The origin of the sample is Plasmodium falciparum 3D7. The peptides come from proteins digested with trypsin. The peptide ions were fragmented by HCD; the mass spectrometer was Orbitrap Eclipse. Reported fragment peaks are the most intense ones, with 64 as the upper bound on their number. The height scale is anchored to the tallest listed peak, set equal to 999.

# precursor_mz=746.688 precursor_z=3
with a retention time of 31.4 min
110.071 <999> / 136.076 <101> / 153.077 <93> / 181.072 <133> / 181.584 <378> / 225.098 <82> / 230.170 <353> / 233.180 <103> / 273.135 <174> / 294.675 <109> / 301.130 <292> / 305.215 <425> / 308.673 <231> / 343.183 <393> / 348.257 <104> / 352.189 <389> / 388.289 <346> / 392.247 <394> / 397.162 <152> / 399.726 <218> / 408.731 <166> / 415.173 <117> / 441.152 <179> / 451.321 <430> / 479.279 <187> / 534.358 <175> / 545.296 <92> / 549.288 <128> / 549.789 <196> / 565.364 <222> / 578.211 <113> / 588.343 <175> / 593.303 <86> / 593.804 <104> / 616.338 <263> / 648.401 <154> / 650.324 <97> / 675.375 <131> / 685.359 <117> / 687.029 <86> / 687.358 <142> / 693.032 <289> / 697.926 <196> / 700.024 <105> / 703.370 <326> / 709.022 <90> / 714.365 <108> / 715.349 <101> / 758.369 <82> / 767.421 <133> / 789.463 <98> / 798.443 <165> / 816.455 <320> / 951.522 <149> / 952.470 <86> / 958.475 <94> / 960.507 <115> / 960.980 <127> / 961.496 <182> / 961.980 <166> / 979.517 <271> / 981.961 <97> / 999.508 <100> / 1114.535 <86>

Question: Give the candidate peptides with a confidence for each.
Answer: [TMTpro]-SSHSLYHS[Phospho]NENM[Oxidation]K[TMTpro] [0.98]

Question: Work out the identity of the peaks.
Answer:
110.071  imm(H)
451.321  y1
305.215  whole tag
392.247  b1
343.183  b4-H2O++
352.189  b4++
703.370  b4
816.455  b5
301.130  internal-YH
979.517  b6
616.338  b3
308.673  b3++
399.726  b5-H2O++
549.789  b7-H2O++
479.279  b2
534.358  y2-CH4SO
588.343  a3
273.135  internal-YH-CO
408.731  b5++
798.443  b5-H2O
648.401  y3-CH4SO
951.522  a6
675.375  a4
685.359  b4-H2O
593.804  b8-H3PO4++ isotope
136.076  imm(Y)
650.324  b9-H3PO4++
593.303  b8-H3PO4++
225.098  internal-SH

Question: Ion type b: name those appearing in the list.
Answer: b1, b2, b3, b4, b5 and b6.